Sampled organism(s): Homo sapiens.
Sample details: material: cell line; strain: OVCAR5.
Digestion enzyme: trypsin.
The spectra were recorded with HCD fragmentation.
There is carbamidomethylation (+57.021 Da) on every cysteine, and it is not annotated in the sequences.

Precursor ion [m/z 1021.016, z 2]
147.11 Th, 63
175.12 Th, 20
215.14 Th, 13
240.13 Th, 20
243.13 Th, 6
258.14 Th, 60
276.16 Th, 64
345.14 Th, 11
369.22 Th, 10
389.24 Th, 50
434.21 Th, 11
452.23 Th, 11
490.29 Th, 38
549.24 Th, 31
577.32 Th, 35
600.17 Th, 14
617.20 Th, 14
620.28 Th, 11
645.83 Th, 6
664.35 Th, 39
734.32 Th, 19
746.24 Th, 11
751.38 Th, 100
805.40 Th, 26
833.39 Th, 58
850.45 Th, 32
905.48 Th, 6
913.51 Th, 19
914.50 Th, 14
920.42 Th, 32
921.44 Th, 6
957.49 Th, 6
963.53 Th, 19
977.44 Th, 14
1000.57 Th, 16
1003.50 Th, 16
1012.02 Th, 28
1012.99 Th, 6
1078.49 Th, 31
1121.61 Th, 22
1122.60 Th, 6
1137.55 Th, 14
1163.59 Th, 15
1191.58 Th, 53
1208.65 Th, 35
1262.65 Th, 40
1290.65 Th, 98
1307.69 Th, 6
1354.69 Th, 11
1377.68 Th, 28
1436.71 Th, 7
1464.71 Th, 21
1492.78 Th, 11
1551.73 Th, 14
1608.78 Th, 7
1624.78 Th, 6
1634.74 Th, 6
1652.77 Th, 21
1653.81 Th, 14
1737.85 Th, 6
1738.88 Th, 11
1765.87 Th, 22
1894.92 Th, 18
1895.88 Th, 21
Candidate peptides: {"YNRDANVSGTLVSSSTLEK": 0.99}
Chemical formula: C85H141N25O33
From protein: PRKC apoptosis WT1 regulator protein (PAWR, Q96IZ0)
Residues: 252-270
Species: Homo sapiens
Fragment assignments: y1 = 147.11, y2 = 276.16, y3 = 389.24, y4 = 490.29, y5 = 577.32, y6 = 664.35, y7 = 751.38, y8 = 850.45, y9 = 963.53, y11 = 1121.61, y12 = 1208.65, y13 = 1307.69, y15 = 1492.78, b3 = 434.21, b4 = 549.24, b5 = 620.28, b6 = 734.32, b7 = 833.39, b8 = 920.42, b9 = 977.44, b10 = 1078.49, b11 = 1191.58, b12 = 1290.65, b12 2+ = 645.83, b13 = 1377.68, b14 = 1464.71, b15 = 1551.73, b16 = 1652.77, b17 = 1765.87, b18 = 1894.92, y2-H2O = 258.14, a7 = 805.40, a11 = 1163.59, a12 = 1262.65, a14 = 1436.71, parent-H2O 2+ = 1012.02, int TL = 215.14, int LE = 243.13